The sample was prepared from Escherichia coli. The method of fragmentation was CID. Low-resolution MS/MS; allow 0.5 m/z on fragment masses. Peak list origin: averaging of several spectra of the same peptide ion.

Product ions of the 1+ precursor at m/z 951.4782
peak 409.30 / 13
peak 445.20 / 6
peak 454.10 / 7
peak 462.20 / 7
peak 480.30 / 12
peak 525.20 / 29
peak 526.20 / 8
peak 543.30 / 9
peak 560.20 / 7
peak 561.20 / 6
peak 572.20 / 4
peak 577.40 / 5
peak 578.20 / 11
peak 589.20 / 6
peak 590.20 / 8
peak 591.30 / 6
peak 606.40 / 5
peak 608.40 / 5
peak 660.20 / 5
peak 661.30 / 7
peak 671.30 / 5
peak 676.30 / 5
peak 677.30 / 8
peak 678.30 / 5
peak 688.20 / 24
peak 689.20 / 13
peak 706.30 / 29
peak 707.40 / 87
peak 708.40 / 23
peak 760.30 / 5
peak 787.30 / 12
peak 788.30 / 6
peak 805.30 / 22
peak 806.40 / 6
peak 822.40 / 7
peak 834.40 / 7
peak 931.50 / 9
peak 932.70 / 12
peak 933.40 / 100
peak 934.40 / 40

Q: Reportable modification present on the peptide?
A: No, nothing to report.

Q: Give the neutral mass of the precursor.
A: The value is 950.471 Da, the product of (m/z − 1.00728) and 1.

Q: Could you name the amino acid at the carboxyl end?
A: Residue: lysine (K).

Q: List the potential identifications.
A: EDVQAYVK (0.99)

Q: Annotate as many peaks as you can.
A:
409.30	y3
480.30	y4
707.40	y6
822.40	y7
543.30	b5
706.30	b6
805.30	b7
525.20	b5-H2O
688.20	b6-H2O
787.30	b7-H2O
933.40	p-H2O
526.20	b5-H2O+i
689.20	b6-H2O+i
708.40	y6+i
788.30	b7-H2O+i
806.40	b7+i

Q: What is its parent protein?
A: Dihydrolipoyllysine-residue acetyltransferase component of pyruvate dehydrogenase complex (aceF, P06959), residues 359 to 366.